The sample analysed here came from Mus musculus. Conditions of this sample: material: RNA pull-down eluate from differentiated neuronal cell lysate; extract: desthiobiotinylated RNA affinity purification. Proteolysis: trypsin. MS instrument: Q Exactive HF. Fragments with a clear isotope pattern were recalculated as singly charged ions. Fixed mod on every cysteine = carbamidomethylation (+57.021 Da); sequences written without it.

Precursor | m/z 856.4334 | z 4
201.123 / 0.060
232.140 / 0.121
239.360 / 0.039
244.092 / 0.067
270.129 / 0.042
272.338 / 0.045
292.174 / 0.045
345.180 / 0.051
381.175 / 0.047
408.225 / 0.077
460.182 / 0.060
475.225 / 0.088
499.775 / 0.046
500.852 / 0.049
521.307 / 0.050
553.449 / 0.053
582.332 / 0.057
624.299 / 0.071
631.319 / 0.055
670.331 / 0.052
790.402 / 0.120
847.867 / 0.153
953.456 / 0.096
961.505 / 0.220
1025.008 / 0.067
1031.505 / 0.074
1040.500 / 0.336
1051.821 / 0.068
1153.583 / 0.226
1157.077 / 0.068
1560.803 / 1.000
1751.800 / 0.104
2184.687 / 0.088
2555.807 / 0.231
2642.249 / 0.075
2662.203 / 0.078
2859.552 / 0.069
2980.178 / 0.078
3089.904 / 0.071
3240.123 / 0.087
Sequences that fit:
1. SLDGAPIGVVDQSPPGEGSVPGPGVISYTTIQDGR 0.90
Monoisotopic mass: 3421.7001 Da | Precursor mass error: +1.3 ppm | Matched intensity: 50% | Bonds covered: 8 of 34 | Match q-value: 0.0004 | Protein: Band 4.1-like protein 2 (Epb41l2, O70318) | Organism: Mus musculus | Observed mass: 3421.704 Da | Stretches of unproven order: S1-L2, D3-V20, P21-V25, S27-Y28, T30-I31, Q32-D33, G34-R35
Peak identities: 201.123 = b2; 232.140 = y2; 244.092 = int. DQ; 345.180 = y6++; 381.175 = int. PPGE; 408.225 = int. PGPGV; 475.225 = y4; 521.307 = int. PGPGVI; 790.402 = y7; 1040.500 = y9; 1153.583 = y10; 1560.803 = y15